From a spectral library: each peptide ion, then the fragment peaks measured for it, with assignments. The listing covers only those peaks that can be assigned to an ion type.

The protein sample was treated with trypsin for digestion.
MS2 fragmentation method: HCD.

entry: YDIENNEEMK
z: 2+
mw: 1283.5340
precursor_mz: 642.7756
mz: [136.076, 147.113, 244.094, 251.103, 278.154, 279.098, 389.187, 407.200, 487.179, 536.240, 633.262, 650.283, 764.325, 875.357, 876.347, 893.373, 1006.454, 1121.484]
intensity: [1000, 169, 47, 234, 128, 362, 51, 36, 58, 64, 32, 106, 278, 81, 56, 376, 278, 203]
ann: ["immonium Y", "y1", "internal EN", "a2", "y2", "b2", "y3-H2O", "y3", "internal ENNE", "y4", "y5-NH3", "y5", "y6", "y7-H2O", "y7-NH3", "y7", "y8", "y9"]
Probability correct: 99%

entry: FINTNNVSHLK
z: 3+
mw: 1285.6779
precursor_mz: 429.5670
mz: [147.113, 188.104, 198.088, 216.098, 225.099, 233.165, 251.151, 260.197, 261.160, 338.183, 397.251, 484.292, 583.361, 697.400, 811.446, 912.499]
intensity: [293, 205, 81, 262, 318, 1000, 142, 177, 132, 177, 100, 541, 239, 103, 242, 88]
ann: ["y1", "internal NT-CO", "internal NT-H2O", "internal NT", "internal SH", "a2", "internal HL", "y2", "b2", "internal SHL", "y3", "y4", "y5", "y6", "y7", "y8"]
Probability correct: 99%